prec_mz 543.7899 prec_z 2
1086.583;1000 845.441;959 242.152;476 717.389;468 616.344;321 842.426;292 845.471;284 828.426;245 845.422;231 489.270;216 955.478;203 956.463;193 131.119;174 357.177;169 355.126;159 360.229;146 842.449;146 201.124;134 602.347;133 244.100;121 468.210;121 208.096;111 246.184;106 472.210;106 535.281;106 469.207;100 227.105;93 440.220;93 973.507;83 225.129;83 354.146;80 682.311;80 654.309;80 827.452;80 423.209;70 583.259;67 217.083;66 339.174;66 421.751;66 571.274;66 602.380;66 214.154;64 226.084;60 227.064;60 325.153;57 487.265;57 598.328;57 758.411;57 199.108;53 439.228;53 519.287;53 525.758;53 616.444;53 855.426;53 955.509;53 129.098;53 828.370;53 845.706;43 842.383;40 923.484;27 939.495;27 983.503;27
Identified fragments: 246.18: y2 | 360.23: y3 | 489.27: y4 | 717.39: y6 | 845.44: y7 | 973.51: y8 | 487.27: y8 2+ | 242.15: b2 | 598.33: b5 | 828.43: y7-NH3 | 955.51: y8-H2O | 225.13: b2-NH3 | 468.21: b4-NH3 | 214.15: a2 | 535.28: prec-NH3 2+ | 472.21: internal DIEN
Assignment: LQQDIENVK
How sure: 0.99
Molecular formula: C46H79N13O17
Calculated monoisotopic mass: 1085.5717 Da
Error: -5.9 ppm
Intensity explained: 38%
Observed mass: 1085.565 Da
Order not fixed by the main ion series: D4-I5, V8-K9

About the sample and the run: Peptides were produced with trypsin as the protease. Which instrument? TripleTOF 5600.